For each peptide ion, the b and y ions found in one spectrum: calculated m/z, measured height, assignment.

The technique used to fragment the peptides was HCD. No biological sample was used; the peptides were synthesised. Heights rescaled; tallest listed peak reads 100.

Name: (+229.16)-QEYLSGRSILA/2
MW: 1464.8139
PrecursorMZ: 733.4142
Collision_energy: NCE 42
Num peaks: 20
203.1390 31 y2
358.2288 83 b1
487.2714 100 b2
532.2903 61 b7^2+
554.8035 9 y10^2+
559.3562 6 y5
575.8063 26 b8^2+
616.3777 18 y6
632.3484 22 b9^2+
650.3347 96 b3
688.8904 13 b10^2+
703.4097 23 y7
763.4188 76 b4
816.4938 22 y8
850.4508 34 b5
907.4723 21 b6
979.5571 44 y9
1063.5734 2 b7
1108.5997 31 y10
1263.6895 3 b9

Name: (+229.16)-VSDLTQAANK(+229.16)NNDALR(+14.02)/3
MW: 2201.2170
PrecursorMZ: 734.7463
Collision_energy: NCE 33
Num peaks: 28
189.1346 51 y1
302.2187 2 y2
329.2386 25 b1
373.2558 64 y3
416.2707 7 b2
488.2827 3 y4
531.2976 42 b3
537.3169 4 y7^2+
594.3383 3 y8^2+
602.3256 2 y5
629.8569 5 y9^2+
644.3817 10 b4
665.3754 5 y10^2+
729.4047 100 y11^2+
743.9351 7 b10^2+
745.4293 9 b5
779.9286 5 y12^2+
800.9566 2 b11^2+
836.4706 15 y13^2+
873.4879 5 b6
893.9841 2 y14^2+
915.4915 24 b13^2+
937.5001 11 y15^2+
944.5250 3 b7
951.0101 6 b14^2+
1007.5521 5 b15^2+
1015.5621 9 b8
1187.6694 1 y8

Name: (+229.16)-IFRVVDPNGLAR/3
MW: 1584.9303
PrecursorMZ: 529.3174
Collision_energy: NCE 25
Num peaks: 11
175.1190 3 y1
314.1823 1 y6^2+
323.7155 2 b3^2+
422.7840 1 b5^2+
480.2974 100 b6^2+
528.8238 24 b7^2+
614.3560 2 b9^2+
627.3573 51 y6
670.8980 4 b10^2+
706.4166 6 b11^2+
742.3842 2 y7